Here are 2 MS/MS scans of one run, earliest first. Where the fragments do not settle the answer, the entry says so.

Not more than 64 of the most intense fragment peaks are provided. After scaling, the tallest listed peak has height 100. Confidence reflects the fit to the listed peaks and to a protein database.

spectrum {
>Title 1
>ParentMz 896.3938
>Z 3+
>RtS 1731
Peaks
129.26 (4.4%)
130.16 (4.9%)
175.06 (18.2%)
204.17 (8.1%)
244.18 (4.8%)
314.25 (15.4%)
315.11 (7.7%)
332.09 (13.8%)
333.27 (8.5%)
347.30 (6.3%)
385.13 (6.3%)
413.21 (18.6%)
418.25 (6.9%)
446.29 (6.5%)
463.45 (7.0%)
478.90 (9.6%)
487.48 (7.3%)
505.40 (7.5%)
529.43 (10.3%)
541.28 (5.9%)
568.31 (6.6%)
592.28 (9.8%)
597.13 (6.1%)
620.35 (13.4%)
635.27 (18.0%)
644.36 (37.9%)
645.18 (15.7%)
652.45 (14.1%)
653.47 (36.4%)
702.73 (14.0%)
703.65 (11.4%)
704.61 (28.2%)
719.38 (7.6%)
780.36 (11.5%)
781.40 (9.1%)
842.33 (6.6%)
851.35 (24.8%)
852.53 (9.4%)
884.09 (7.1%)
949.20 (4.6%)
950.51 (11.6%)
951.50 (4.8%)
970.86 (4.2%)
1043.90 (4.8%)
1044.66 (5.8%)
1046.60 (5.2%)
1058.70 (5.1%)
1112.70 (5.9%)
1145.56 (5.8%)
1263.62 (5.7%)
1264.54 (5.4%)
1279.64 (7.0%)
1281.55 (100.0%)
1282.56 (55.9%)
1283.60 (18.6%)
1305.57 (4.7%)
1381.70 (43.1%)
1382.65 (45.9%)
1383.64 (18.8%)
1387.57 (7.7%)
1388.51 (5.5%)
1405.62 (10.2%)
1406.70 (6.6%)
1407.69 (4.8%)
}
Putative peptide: IGSGFLSGGGGTGSSGGSGSGGGGSGGGGGGGSSGR
Confidence in the match: toss-up, 60%
Next best: nothing close
Assigned peaks: {"y1": 175.06, "y20++": 704.61, "b8": 719.38, "b16": 1279.64, "b7-H2O": 644.36, "b18-H2O": 1405.62, "b7-H2O 13C": 645.18, "b18-H2O 13C": 1406.70}

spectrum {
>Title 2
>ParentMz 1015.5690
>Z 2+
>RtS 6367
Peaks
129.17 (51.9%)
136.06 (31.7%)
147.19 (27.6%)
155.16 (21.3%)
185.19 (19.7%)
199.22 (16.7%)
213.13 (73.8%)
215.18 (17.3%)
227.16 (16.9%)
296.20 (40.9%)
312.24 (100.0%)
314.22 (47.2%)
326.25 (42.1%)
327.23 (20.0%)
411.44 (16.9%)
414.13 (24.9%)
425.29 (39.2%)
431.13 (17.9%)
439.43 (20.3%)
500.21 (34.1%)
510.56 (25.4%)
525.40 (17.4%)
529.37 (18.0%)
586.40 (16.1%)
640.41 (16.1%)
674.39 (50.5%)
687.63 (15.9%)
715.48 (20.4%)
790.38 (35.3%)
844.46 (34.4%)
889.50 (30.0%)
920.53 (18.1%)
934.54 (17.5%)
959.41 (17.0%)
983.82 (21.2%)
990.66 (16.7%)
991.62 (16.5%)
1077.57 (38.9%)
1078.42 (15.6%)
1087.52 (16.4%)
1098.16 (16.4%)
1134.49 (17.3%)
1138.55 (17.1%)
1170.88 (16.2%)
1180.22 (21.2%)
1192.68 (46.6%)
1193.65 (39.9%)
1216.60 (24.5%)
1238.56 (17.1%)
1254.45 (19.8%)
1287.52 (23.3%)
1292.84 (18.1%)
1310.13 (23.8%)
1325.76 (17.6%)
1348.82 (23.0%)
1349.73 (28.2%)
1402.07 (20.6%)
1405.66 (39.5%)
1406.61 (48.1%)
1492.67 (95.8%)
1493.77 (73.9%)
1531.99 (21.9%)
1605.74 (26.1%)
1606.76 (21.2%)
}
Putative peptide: VLVLLSGGVDSTVCTALLNR
Confidence in the match: very likely, 90%
Next best: nothing close
Assigned peaks: {"y5": 586.40, "y7": 790.38, "y8": 889.50, "y9": 990.66, "y10": 1077.57, "y11": 1192.68, "y14": 1405.66, "y15": 1492.67, "y16": 1605.74, "b2": 213.13, "b3": 312.24, "b4": 425.29, "b14-H2O": 1325.76, "a2": 185.19, "y10 13C": 1078.42, "y11 13C": 1193.65, "y15 13C": 1493.77, "y16 13C": 1606.76}

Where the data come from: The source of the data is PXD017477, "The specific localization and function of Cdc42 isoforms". Sample organism: Homo sapiens. Experimental condition: strain: HEK; material: cell lysate; extract: GFP-Trap immunoprecipitation, on-bead trypsin/LysC digest; time: 2 days after transfection. The proteins underwent trypsin digestion. Mass spectrometer Orbitrap Fusion, fragmentation HCD. Fragment tolerance: 0.5 m/z.